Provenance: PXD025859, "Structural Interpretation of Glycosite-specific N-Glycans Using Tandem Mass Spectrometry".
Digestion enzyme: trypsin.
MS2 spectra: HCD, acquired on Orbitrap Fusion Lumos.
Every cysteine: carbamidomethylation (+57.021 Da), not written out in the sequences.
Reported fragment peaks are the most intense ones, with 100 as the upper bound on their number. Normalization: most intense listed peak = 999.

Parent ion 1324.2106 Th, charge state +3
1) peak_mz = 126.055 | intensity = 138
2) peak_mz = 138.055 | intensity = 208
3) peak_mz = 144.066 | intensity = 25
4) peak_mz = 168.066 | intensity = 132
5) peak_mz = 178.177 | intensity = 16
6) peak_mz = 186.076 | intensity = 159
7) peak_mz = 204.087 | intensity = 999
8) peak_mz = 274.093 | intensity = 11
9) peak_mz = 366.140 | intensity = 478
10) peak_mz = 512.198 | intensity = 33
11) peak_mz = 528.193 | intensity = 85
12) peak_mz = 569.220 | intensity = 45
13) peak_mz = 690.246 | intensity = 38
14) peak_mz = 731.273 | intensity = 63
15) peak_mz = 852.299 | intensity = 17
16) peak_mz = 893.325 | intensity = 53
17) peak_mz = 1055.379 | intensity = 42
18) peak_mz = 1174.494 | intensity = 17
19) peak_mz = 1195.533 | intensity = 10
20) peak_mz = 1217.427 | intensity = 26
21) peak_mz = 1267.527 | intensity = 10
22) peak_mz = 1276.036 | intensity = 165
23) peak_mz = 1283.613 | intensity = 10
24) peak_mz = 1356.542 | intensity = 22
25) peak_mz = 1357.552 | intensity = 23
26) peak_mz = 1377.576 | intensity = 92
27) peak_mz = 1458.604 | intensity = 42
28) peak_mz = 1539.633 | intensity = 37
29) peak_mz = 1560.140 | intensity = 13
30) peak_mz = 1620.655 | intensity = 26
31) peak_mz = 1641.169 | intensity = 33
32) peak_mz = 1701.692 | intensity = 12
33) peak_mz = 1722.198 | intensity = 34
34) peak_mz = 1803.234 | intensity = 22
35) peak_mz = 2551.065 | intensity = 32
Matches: no reliable match
Neutral mass: 3969.610 Da